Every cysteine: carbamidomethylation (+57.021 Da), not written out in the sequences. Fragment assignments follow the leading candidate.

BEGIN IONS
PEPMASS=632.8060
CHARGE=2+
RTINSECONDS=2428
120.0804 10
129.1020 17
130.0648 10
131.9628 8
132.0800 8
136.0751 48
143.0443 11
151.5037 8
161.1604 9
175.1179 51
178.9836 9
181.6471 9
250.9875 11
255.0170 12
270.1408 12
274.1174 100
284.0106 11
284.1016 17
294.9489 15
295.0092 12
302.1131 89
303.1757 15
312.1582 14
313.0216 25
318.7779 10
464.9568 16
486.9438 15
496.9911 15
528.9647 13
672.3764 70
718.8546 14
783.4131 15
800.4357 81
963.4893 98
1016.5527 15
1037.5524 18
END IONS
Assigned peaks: [(274.12, "a2"), (963.49, "y7"), (302.11, "b2"), (800.44, "y6"), (672.38, "y5"), (175.12, "y1"), (136.08, "immonium Y"), (284.10, "b2-H2O"), (783.41, "y6-NH3"), (303.18, "y2")]
Top hit: DWYQQQLQR (confidence 0.99)
Molecular formula: C56H81N17O17
Monoisotopic mass: 1263.5996 Da
Precursor mass error: -1.7 ppm
Neutral mass: 1263.597 Da
Order not shown by the fragments: D1-W2, Q5-L7

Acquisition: Species of origin: Homo sapiens. The protease used was trypsin. MS/MS fragmentation: HCD.